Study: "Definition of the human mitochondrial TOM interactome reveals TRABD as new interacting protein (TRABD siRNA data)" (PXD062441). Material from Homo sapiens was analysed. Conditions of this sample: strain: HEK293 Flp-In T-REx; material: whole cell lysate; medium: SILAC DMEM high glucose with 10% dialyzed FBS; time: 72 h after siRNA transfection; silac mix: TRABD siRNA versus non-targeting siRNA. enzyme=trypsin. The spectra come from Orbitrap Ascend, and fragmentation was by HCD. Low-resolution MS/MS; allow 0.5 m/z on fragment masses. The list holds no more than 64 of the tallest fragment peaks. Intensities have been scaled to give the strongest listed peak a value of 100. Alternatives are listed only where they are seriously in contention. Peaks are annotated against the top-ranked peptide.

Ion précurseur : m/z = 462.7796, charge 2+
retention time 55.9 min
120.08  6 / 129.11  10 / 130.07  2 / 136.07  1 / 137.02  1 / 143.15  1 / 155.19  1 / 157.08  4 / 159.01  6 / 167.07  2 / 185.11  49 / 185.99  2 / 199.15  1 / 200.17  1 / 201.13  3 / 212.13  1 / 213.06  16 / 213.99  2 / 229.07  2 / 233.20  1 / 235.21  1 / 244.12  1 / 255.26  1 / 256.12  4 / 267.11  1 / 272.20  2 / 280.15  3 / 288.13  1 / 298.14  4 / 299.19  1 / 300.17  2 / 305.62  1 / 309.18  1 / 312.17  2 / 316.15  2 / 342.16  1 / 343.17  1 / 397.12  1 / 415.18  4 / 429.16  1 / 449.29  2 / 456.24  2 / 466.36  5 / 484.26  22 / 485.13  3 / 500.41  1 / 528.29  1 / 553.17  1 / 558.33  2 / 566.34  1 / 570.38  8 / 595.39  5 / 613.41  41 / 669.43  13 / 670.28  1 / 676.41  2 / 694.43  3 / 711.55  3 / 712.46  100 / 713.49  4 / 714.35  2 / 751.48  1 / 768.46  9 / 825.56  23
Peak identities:
mz,ion
298.14,y2
484.26,y3
613.41,y4
712.46,y5
825.56,y6
213.06,b2
167.07,y1-H2O
280.15,y2-H2O
466.36,y3-H2O
595.39,y4-H2O
694.43,y5-H2O
185.11,y1 or a2
159.01,Imm-W
485.13,y3 iso1
713.49,y5 iso1
Sequences that fit:
- VLVEWLR(+10)	secure
Mods: a heavy SILAC label on R7; Calculated monoisotopic mass: 923.5468 Da; Mass error: -2.3 ppm; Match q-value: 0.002; Organism: Homo sapiens; Precursor neutral mass: 923.545 Da